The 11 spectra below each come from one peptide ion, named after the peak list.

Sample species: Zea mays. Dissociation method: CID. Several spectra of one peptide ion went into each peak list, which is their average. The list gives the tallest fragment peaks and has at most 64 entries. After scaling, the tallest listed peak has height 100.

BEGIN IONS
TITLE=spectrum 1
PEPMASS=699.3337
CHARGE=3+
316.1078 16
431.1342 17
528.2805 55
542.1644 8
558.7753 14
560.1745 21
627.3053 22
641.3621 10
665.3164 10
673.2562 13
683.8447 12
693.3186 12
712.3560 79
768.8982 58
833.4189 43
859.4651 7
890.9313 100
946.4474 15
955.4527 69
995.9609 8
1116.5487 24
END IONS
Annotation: y5 at 528.2805; y6 +L at 641.3621; y8 +FA at 859.4651; y10 +PC(+57.02) at 1116.5487; y10++ at 558.7753; y11++ +H at 627.3053; y12++ +L at 683.8447; y13++ +G at 712.3560; y14++ +L at 768.8982; y15++ +E at 833.4189; y16++ +D at 890.9313; y17++ +E at 955.4527; b3 +DAE at 316.1078; b4 +D at 431.1342; b5 +E at 560.1745; b6 +L at 673.2562; y17-H2O++ at 946.4474; b5-H2O at 542.1644; p-H2O+++ at 693.3186
Possible identities: {"DAEDELGLHPC(+57.02)FALPQGAR": 0.99}
Bonds covered: 11 of 18

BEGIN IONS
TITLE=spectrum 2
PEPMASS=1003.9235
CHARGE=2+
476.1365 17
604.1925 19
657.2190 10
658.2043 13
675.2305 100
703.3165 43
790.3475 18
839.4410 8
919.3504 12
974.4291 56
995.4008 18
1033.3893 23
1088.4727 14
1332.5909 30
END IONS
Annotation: y6 at 703.3165; y7 +S at 790.3475; y9 +PS at 974.4291; y10 +N at 1088.4727; y12 +PF at 1332.5909; b4 at 476.1365; b5 +Q at 604.1925; b6 +A at 675.2305; b8 +PF at 919.3504; b9 +N at 1033.3893; b6-H2O at 657.2190; b6-NH3 at 658.2043; p-NH3++ at 995.4008
Possible identities: {"DC(+57.02)AEQAPFNPSSPTDDQK": 0.90}
Bonds covered: 7 of 17

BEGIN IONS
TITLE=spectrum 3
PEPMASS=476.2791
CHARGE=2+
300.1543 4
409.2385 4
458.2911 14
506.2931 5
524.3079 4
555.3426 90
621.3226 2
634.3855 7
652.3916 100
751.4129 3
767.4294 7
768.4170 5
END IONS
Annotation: y4 at 458.2911; y5 +P at 555.3426; y6 +P at 652.3916; y7 +D at 767.4294; b3 +AID at 300.1543; y6-H2O at 634.3855; PPLT internal at 409.2385; PPPLT internal at 506.2931
Possible identities: {"AIDPPPLTK": 0.99}
Bonds covered: 4 of 8

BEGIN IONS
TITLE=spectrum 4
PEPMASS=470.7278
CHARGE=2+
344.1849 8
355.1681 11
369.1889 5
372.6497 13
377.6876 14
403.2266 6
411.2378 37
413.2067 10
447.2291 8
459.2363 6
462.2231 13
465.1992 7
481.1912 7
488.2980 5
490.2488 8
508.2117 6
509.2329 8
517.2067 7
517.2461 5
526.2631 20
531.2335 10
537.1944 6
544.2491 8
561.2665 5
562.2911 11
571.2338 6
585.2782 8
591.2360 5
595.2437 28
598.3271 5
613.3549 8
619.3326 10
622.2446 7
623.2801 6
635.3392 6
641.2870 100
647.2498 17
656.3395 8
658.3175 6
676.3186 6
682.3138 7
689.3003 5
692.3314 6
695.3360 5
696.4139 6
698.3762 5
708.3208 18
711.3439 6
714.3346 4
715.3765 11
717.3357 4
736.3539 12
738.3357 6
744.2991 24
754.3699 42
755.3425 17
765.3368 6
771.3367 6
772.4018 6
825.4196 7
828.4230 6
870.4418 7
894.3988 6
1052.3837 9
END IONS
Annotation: y3 +HVR at 411.2378; y4 +D at 526.2631; y5 +N(+0.98) at 641.2870; y6 +L at 754.3699; y6++ at 377.6876; y7++ +A at 413.2067; y4-NH3 at 509.2329; y5-H2O at 623.2801; y6-H2O at 736.3539; LN(+0.98)DH internal at 481.1912
Possible identities: {"DALN(+0.98)DHVR": 0.99}
Bonds covered: 5 of 7

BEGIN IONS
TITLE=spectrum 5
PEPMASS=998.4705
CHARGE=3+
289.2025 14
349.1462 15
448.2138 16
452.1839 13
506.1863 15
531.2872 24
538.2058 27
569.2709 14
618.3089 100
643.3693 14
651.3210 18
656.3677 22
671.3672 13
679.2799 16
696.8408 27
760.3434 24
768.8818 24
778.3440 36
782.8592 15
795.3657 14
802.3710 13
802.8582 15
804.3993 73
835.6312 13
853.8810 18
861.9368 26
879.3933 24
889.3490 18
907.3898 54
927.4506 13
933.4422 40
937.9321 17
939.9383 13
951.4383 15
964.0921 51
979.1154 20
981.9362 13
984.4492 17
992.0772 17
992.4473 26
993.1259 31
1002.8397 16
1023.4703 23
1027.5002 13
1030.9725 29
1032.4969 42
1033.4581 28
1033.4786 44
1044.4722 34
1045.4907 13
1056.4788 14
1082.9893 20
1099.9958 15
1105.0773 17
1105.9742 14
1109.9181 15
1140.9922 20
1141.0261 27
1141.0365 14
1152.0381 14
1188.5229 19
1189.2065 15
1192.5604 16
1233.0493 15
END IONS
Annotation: y5 at 531.2872; y6 +S at 618.3089; y7 +W at 804.3993; y8 +E at 933.4422; y9 +V at 1032.4969; b8 at 679.2799; b9 +V at 778.3440; b10 +E at 907.3898; y18-NH3++ at 951.4383; y21-NH3++ at 1099.9958; y23-H2O++ at 1192.5604; b9-H2O at 760.3434; b10-H2O at 889.3490; a10 at 879.3933; p-H2O+++ at 992.4473
Possible identities: {"ATSSSSASVEPATQELGTADAVEWSGDAIR": 0.90}
Bonds covered: 8 of 29

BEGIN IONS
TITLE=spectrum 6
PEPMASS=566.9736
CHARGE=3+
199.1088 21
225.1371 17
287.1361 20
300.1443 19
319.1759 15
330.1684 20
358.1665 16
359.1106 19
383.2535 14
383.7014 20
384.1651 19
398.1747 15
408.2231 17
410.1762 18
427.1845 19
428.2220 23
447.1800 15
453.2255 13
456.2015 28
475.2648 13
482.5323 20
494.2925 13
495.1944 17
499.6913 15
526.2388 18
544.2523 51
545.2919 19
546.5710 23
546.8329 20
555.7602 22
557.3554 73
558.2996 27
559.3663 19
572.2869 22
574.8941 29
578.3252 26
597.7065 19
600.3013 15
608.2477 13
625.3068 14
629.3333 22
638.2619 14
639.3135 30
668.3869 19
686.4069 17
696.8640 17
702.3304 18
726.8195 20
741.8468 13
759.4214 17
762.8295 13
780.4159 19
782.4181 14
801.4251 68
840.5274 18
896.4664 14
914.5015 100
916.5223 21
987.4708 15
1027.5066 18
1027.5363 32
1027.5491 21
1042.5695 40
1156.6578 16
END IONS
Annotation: y5 at 557.3554; y6 +E at 686.4069; y7 +D at 801.4251; y8 +L at 914.5015; y9 +Q at 1042.5695; y10++ +I at 578.3252; b5 at 358.1665; b6 +W at 544.2523; y6-H2O at 668.3869; b6-H2O at 526.2388; b7-H2O at 639.3135; a5 at 330.1684; AGAS internal at 287.1361; WIQ internal at 428.2220
Possible identities: {"AAGASWIQLDEPTLVK": 0.90}
Bonds covered: 7 of 15

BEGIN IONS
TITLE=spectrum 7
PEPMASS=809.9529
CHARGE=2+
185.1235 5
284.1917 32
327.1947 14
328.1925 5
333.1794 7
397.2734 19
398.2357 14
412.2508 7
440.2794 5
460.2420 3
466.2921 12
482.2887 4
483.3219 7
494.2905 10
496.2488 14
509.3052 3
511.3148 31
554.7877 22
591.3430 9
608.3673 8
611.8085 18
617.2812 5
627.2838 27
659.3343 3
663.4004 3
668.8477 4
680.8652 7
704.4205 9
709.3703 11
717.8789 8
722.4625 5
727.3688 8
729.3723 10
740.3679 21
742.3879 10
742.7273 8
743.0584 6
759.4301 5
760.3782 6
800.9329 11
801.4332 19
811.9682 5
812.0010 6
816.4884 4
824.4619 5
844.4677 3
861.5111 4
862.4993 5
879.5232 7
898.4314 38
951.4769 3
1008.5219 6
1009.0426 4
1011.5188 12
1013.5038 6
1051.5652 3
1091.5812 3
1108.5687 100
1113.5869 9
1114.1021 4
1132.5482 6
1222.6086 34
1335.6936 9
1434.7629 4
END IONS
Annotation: y3 +GTR at 333.1794; y4 +Y at 496.2488; y5 +M at 627.2838; y6 +I at 740.3679; y8 +SA at 898.4314; y9 +L at 1011.5188; y10 +P at 1108.5687; y10++ at 554.7877; y11 +N at 1222.6086; y11++ at 611.8085; y12 +L at 1335.6936; y13 +V at 1434.7629; y13++ at 717.8789; b2 +AI at 185.1235; b3 +V at 284.1917; b4 +L at 397.2734; b5 +N at 511.3148; b6 +P at 608.3673; b9 +LSA at 879.5232; y12-H2O++ at 659.3343; y13-NH3++ at 709.3703; b5-NH3 at 494.2905; b6-NH3 at 591.3430; b7-NH3 at 704.4205; b9-H2O at 861.5111; b9-NH3 at 862.4993; a5 at 483.3219; p-H2O++ at 800.9329; p-NH3++ at 801.4332; VLN internal at 327.1947; IVLN internal at 440.2794; PLSAI internal at 482.2887; VLN internal isotope at 328.1925
Possible identities: {"AIVLNPLSAIMYGTR": 0.99}
Bonds covered: 10 of 14

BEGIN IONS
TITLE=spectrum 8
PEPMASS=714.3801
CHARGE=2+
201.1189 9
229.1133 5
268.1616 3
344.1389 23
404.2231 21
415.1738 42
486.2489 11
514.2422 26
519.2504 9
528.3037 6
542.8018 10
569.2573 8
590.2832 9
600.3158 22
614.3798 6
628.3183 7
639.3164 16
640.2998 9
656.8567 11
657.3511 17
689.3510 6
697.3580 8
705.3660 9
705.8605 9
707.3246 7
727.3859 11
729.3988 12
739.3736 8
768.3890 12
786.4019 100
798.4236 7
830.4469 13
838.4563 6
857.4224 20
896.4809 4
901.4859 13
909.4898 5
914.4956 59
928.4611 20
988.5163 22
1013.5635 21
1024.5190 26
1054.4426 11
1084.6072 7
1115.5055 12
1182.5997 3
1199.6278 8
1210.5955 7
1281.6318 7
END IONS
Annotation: y3 +WAK at 404.2231; y4 +D at 519.2504; y5 +A at 590.2832; y6 +V at 689.3510; y7 +P at 786.4019; y8 +K at 914.4956; y9 +V at 1013.5635; y10 +A at 1084.6072; y10++ at 542.8018; y11 +D at 1199.6278; y11++ at 600.3158; y12++ +L at 656.8567; b2 +DL at 229.1133; b3 +D at 344.1389; b4 +A at 415.1738; b5 +V at 514.2422; b8 +KPV at 838.4563; b9 +A at 909.4898; b10 +D at 1024.5190; b11 +W at 1210.5955; b12 +A at 1281.6318; y7-H2O at 768.3890; y8-H2O at 896.4809; y11-NH3 at 1182.5997; a2 at 201.1189; a5 at 486.2489; p-H2O++ at 705.3660; p-NH3++ at 705.8605; PVA internal at 268.1616; PVADW internal at 569.2573; PVADWA internal at 640.2998; y12++ isotope at 657.3511
Possible identities: {"DLDAVKPVADWAK": 0.99}
Bonds covered: 12 of 12

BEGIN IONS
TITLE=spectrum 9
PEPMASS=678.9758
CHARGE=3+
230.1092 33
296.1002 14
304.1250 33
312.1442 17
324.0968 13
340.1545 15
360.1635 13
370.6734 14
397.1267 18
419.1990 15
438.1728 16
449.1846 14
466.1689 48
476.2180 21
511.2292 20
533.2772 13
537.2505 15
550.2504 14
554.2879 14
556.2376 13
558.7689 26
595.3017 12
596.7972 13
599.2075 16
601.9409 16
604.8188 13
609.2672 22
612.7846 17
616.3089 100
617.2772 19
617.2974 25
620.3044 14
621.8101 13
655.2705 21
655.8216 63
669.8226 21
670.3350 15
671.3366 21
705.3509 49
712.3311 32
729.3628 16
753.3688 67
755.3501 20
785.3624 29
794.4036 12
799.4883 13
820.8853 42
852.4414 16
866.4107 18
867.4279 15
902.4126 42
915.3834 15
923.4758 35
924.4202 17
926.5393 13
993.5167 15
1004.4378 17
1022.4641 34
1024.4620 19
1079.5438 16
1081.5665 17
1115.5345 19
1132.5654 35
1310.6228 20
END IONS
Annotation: y5 at 616.3089; y6 +H at 753.3688; y7 +V at 852.4414; y8 +A at 923.4758; y10 +GV at 1079.5438; y11++ +C(+57.02) at 620.3044; y12 +A at 1310.6228; y12++ at 655.8216; y13++ +V at 705.3509; y14++ +C(+57.02) at 785.3624; y15++ +A at 820.8853; y16++ +Y at 902.4126; y16+++ at 601.9409; b4 at 466.1689; a4 at 438.1728
Possible identities: {"AC(+57.02)YAC(+57.02)VAC(+57.02)GVAVHPLC(+57.02)AR": 0.99}
Bonds covered: 11 of 17

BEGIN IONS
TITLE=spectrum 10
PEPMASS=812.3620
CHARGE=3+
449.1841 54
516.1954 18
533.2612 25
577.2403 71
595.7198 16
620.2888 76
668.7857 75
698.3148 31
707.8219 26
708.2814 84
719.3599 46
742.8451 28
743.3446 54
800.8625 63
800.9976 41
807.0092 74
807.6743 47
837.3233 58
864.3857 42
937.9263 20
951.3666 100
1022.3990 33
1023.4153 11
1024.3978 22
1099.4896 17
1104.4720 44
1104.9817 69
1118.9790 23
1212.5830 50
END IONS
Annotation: y3 +C(+57.02)NR at 449.1841; y4 +Q at 577.2403; y5 +M at 708.2814; y6 +E at 837.3233; y7 +N at 951.3666; y8 +A at 1022.3990; y11++ +ISN at 668.7857; b10 at 1099.4896; b11 +I at 1212.5830; b14++ +SNA at 742.8451; b16++ +NE at 864.3857; b13-H2O++ at 698.3148; y8 isotope at 1023.4153
Possible identities: {"DLSSPFDHTVISNANEMQC(+57.02)NR": 0.90}
Bonds covered: 8 of 20

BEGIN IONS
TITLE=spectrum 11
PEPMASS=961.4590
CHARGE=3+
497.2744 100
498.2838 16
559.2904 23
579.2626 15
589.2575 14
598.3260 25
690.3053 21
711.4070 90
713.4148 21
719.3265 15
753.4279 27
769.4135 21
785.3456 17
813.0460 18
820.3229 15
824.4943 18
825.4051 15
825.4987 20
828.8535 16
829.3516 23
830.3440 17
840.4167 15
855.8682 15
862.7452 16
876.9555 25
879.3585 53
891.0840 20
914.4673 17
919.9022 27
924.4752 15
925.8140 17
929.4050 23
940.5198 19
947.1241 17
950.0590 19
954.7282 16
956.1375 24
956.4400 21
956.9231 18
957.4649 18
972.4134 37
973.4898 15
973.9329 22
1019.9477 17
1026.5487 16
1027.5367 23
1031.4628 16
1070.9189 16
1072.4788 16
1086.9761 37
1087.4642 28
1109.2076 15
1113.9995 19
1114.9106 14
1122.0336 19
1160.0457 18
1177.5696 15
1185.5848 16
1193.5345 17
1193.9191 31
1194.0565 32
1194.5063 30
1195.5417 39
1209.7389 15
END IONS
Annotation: y5 at 497.2744; y6 +T at 598.3260; y7 +I at 711.4070; y8 +I at 824.4943; y10 +SD at 1026.5487; y15++ at 769.4135; y19++ at 973.4898; b16++ at 828.8535; b17++ +T at 879.3585; b19++ +VS at 972.4134; b23++ at 1193.5345; b18-H2O++ at 919.9022; y5 isotope at 498.2838; b16++ isotope at 829.3516
Possible identities: {"C(+57.02)SGEGAEFVHAEAPDVTVSDIITPPAGR": 0.90}
Bonds covered: 10 of 27